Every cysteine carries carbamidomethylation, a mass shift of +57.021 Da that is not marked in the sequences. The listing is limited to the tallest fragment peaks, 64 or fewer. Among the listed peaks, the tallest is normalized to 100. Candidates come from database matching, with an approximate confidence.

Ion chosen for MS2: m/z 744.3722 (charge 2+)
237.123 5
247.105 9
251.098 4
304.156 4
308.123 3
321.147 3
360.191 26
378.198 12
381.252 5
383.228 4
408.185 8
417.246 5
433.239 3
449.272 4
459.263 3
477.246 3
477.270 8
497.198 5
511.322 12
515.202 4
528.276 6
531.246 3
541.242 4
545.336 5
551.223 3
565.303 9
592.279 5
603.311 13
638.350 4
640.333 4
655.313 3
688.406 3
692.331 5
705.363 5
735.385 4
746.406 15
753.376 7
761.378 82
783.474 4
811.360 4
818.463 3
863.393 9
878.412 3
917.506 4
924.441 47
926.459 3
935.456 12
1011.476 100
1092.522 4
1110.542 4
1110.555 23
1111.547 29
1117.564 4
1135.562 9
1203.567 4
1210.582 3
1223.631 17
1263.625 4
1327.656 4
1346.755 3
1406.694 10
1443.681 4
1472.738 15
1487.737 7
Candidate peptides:
1. YTLVSYGTGELER | almost certain
Mods: none | Calculated mass: 1486.7304 Da | Error: -0.4 ppm | Matched intensity: 55% | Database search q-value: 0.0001 | Order not shown by the fragments: Y1-T2, G7-T8, G9-E10, L11-R13
Labelled peaks: {"1011.476": "y9", "761.378": "y7", "924.441": "y8", "360.191": "b3-H2O", "1223.631": "y11", "603.311": "y5", "378.198": "b3", "247.105": "b2-H2O", "477.270": "b4", "1487.737": "parent", "528.276": "y4-H2O", "417.246": "y3", "237.123": "a2", "449.272": "a4", "1110.542": "y10", "1092.522": "y10-H2O", "459.263": "b4-H2O", "308.123": "internal SYG"}

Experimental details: Sampled organism(s): Homo sapiens. The digest was prepared with trypsin. What were the spectra measured on? timsTOF Pro. Fragments with a clear isotope pattern were recalculated as singly charged ions.